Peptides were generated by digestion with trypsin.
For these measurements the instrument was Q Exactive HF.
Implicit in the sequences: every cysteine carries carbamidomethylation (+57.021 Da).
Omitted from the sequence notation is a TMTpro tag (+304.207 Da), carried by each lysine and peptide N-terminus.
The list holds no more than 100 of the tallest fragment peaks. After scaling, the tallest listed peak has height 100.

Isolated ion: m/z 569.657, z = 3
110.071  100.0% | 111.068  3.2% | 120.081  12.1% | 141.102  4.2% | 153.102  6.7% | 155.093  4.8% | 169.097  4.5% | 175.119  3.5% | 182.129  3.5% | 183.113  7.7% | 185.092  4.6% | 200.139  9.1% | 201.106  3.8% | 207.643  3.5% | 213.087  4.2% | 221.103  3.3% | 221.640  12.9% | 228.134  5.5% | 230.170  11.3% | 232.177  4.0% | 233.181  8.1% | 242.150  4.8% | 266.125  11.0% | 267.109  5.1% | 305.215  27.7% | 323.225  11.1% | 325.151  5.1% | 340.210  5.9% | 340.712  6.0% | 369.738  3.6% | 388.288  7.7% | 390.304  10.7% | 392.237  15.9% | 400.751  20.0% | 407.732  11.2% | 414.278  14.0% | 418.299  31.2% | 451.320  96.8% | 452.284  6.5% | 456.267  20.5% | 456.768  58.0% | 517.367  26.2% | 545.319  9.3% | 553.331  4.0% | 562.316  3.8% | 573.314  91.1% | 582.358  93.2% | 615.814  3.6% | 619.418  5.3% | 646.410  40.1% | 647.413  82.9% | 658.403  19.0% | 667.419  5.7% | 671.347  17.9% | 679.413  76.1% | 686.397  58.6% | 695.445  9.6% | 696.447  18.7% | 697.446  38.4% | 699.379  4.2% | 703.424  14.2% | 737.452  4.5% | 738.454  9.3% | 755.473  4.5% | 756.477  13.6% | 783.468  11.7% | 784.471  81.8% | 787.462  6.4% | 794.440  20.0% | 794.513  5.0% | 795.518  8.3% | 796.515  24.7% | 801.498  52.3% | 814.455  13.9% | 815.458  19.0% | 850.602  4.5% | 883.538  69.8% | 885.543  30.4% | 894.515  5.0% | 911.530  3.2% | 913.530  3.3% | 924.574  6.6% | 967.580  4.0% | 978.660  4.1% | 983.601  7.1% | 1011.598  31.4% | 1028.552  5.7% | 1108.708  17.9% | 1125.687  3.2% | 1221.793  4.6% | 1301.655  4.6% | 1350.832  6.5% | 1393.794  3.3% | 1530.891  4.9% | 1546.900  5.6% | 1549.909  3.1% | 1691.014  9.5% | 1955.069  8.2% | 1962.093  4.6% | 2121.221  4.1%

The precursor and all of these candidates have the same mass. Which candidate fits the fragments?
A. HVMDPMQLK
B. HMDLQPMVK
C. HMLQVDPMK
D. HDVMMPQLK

C, HMLQVDPMK. Matched b and y ions by option: 2 for A, 3 for B, 12 for C and 2 for D.

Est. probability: 0.99
Fragment ions: 110.071 H immonium; 221.640 b1++; 305.215 cleaved tag; 340.210 y3++; 407.732 b4++; 414.278 a1; 451.320 y1; 545.319 a2; 573.314 b2; 582.358 y2; 658.403 a3; 679.413 y3; 686.397 b3; 794.440 y4; 814.455 b4; 913.530 b5; 1028.552 b6
Apparently also in the isolation window: IVEHQVLMK, charge 3, m/z 569.02; its peaks: 517.367 b2; 646.410 b3; 695.445 y3; 783.468 b4; 794.513 y4; 911.530 b5